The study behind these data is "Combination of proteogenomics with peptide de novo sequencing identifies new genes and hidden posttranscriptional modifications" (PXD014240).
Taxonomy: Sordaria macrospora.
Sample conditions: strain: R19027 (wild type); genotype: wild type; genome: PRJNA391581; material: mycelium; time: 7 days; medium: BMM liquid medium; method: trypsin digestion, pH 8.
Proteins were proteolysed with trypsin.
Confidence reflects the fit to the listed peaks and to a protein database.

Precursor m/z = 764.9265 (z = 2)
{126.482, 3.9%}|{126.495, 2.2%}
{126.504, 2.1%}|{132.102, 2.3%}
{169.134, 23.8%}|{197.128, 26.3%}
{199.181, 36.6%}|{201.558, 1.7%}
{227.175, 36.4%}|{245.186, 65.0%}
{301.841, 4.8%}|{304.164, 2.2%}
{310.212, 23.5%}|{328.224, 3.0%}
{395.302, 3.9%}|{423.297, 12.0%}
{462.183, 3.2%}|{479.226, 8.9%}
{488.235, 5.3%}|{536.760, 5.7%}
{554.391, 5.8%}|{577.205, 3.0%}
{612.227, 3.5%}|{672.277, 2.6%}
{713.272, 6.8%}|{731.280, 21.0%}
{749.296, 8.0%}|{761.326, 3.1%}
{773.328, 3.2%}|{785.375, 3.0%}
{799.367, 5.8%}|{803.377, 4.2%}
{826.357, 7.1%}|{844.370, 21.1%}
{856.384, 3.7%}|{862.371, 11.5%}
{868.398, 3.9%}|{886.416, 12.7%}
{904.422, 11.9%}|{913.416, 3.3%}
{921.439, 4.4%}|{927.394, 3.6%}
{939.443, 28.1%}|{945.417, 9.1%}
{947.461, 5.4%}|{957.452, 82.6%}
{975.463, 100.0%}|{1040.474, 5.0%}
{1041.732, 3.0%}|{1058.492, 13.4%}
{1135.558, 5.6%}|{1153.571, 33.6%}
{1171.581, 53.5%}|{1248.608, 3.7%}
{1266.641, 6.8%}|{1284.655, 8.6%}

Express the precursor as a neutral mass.
Computed: 1527.838 Da. Method: (m/z − 1.00728) × 2.

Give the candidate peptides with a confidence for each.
{"LLTGTSDDTAPVILL": 0.99}

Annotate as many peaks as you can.
- y1, 132.102
- y2, 245.186
- y5, 554.391
- b2, 227.175
- b3, 328.224
- b8, 803.377
- b9, 904.422
- b10, 975.463
- b12, 1171.581
- b13, 1284.655
- b3-H2O, 310.212
- b9-H2O, 886.416
- b10-H2O, 957.452
- b12-H2O, 1153.571
- a2, 199.181
- a10, 947.461
- int(PV-CO), 169.134
- int(PV), 197.128
- int(PVIL), 423.297

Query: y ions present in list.
y1, y2 and y5.

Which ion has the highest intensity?
That's b10 at m/z 975.463, in other words the first 10 residues (LLTGTSDDTA), charge 1+.

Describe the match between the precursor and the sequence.
Error -0.7 ppm vs. calculated m/z 764.9271.